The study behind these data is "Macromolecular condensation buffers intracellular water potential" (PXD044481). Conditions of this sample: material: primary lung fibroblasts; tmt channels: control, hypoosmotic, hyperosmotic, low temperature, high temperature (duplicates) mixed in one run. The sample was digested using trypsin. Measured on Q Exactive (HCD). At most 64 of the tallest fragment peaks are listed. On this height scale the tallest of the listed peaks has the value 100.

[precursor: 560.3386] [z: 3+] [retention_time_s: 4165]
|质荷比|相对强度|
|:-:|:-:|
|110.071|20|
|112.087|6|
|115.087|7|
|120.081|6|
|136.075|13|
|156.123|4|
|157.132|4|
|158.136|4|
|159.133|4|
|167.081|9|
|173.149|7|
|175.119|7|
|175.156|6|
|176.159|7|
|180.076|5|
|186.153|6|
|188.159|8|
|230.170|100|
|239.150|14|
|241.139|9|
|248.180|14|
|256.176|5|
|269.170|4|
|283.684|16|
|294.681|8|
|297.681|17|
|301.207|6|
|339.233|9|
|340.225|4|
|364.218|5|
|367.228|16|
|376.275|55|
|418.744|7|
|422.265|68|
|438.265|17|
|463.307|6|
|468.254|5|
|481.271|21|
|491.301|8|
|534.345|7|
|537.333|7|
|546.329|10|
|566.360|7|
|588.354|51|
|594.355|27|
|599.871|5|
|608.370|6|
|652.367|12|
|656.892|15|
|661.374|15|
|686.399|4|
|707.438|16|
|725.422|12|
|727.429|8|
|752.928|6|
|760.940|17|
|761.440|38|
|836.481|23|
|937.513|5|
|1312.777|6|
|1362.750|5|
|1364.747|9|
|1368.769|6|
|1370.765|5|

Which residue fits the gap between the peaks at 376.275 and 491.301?
Observed difference: 115.026. Matching residue: aspartate (D). Residue mass: 115.027.

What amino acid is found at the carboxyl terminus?
Lysine (K).

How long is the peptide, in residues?
10 amino acid residues.

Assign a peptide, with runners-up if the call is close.
  [TMT6plex]-HNLIEVRPDK[TMT6plex] (confidence 99%)

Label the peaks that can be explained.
[(110.07, "H immonium"), (112.09, "R-NH3 immonium"), (230.17, "cleaved tag"), (241.14, "b2²⁺"), (256.18, "internal VR"), (294.68, "y3²⁺"), (297.68, "b3²⁺"), (339.23, "a1"), (364.22, "y4-NH3²⁺"), (367.23, "b1"), (376.28, "y1"), (418.74, "b5²⁺"), (422.27, "y5²⁺"), (438.27, "y9³⁺"), (468.25, "internal VRPD"), (481.27, "b2"), (491.30, "y2"), (546.33, "b7²⁺"), (566.36, "a3"), (588.35, "y3"), (594.36, "b3"), (599.87, "y8²⁺"), (652.37, "b9²⁺"), (656.89, "y9²⁺"), (707.44, "b4"), (727.43, "y4-NH3"), (836.48, "b5"), (1312.78, "y9")]